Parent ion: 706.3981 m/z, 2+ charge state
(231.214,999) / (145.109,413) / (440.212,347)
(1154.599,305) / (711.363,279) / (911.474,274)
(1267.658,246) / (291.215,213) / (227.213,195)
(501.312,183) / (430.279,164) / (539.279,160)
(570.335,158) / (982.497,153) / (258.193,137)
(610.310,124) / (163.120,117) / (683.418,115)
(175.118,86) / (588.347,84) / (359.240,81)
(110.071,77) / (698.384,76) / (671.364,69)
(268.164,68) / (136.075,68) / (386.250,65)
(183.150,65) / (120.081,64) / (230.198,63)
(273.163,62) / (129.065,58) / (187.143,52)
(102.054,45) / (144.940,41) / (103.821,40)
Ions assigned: 291.215 (y1 +K[+144.1021]), 440.212 (y2 +C[+45.9877]), 539.279 (y3 +V), 610.310 (y4 +A), 711.363 (y5 +T), 911.474 (y7 +SI), 1154.599 (y10 +TAA), 258.193 (b1 +[+144.1021]-L), 359.240 (b2 +T), 430.279 (b3 +A), 501.312 (b4 +A), 588.347 (b5 +S), 570.335 (b5-H2O), 683.418 (b6-H2O), 230.198 (a1), 145.109 (cleaved tag)
Candidate sequences:
1) [+144.1021]-LTAASITAVC[+45.9877]K[+144.1021]: 0.99
Elemental formula: C55[13C]6H110N14[15N]2O17S2
Mass error: -0.1 ppm
Share of listed intensity explained: 54%
Cleavages seen: 10 of 10
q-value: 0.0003
Precursor neutral mass: 1410.782 Da
Order not fixed by the main ion series: none

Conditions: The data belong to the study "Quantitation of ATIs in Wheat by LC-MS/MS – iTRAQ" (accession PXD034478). Species in the dataset: Triticum aestivum and Triticum turgidum subsp. durum. Experimental condition: material: wholemeal flour (grain); extract: total extractable protein (50% 1-propanol, Tris-HCl, DTT), tryptic peptides; itraq mix: control cultivar (114, 116) and ATI-silenced line (115, 117). Digestion protease: trypsin. Note that the instrument was Q Exactive HF.